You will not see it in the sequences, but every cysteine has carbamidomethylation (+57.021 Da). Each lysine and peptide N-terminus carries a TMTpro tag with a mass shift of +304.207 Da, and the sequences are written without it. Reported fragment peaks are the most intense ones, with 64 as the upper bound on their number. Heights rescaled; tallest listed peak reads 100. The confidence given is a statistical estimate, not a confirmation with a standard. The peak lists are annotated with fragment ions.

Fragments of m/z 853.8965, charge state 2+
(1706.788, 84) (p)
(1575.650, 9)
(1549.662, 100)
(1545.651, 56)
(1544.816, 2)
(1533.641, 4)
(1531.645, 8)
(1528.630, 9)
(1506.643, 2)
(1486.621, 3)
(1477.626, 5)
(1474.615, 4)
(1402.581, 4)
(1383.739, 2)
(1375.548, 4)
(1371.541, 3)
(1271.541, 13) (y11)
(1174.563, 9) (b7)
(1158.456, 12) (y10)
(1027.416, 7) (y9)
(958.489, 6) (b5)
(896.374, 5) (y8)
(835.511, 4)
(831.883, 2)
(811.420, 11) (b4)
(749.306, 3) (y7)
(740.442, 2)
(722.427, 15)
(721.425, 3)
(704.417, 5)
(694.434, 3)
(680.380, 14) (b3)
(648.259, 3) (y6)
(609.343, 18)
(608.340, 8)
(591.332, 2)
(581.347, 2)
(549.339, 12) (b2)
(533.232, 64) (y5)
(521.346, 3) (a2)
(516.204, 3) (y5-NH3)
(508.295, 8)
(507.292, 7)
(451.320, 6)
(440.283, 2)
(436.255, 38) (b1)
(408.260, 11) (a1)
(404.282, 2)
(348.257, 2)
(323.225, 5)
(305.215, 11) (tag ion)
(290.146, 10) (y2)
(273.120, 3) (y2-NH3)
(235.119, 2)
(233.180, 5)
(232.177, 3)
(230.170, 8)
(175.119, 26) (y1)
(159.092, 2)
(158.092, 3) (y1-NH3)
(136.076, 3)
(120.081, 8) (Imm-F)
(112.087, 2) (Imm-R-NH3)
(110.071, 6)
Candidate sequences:
1. MIMMFTDGGEDR | very high, 99%
Mods: only the fixed ones; Precursor error: -0.8 ppm; Intensity explained: 52%; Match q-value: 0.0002; Source protein: Voltage-dependent calcium channel subunit alpha-2/delta-2 (Cacna2d2, Q8CFG6); Species: Rattus norvegicus; Order taken from the database: G8-E10

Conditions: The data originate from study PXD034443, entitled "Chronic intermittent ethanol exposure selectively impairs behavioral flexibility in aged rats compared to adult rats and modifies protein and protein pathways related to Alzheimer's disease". The specimen is from Rattus norvegicus. The sample: material: hippocampus; time: aged (70 weeks old at start); tmt mix: ethanol gavage and water gavage rats; fraction: 7. enzyme=trypsin. Instrument for these spectra: Q Exactive HF.